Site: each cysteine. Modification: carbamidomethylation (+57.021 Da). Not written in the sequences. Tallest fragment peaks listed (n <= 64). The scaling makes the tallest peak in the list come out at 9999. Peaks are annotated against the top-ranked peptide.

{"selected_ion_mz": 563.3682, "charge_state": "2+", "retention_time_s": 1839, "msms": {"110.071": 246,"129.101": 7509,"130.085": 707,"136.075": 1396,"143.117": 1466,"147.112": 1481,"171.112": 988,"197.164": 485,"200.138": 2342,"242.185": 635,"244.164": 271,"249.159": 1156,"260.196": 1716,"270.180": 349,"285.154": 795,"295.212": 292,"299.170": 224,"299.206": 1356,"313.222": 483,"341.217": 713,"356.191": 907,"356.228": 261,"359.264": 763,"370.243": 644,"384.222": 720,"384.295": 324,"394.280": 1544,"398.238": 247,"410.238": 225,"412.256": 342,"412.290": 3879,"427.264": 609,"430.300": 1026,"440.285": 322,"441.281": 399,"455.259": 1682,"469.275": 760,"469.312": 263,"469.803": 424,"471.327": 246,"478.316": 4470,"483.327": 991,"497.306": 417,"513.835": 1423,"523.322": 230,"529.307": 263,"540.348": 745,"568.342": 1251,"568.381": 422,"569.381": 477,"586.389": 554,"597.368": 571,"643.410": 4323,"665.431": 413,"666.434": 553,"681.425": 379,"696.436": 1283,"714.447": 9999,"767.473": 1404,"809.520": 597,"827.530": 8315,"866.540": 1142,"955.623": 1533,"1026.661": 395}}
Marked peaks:
mz,ion
129.101,y1-18
130.085,y1-17
143.117,a2
147.112,y1
171.112,b2
200.138,internal AK
242.185,y2-18
260.196,y2
270.180,internal VAV
285.154,internal AGGV
299.170,internal LAGG
299.206,b3
313.222,internal AKL
359.264,y3
370.243,internal KLAG
384.295,a4
394.280,b4-18
412.290,b4
430.300,y4
469.803,y10-17^2
478.316,y10^2
483.327,b5
513.835,y11^2
523.322,b6-17
540.348,b6
586.389,y6
597.368,b7
643.410,y7
696.436,b8
714.447,y8
767.473,b9
827.530,y9
866.540,b10
955.623,y10
1026.661,y11
Proposed peptides:
* VAKLAGGVAVIK | very high
Theoretical neutral mass: 1124.7281 Da
Mass error: -5.6 ppm
Matched intensity: 80%
Backbone bonds with an ion: 11 of 11
Precursor neutral mass: 1124.722 Da
Order not shown by the fragments: none

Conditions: Protease used: trypsin. Fragment spectra were generated by HCD and measured on Orbitrap Fusion Lumos.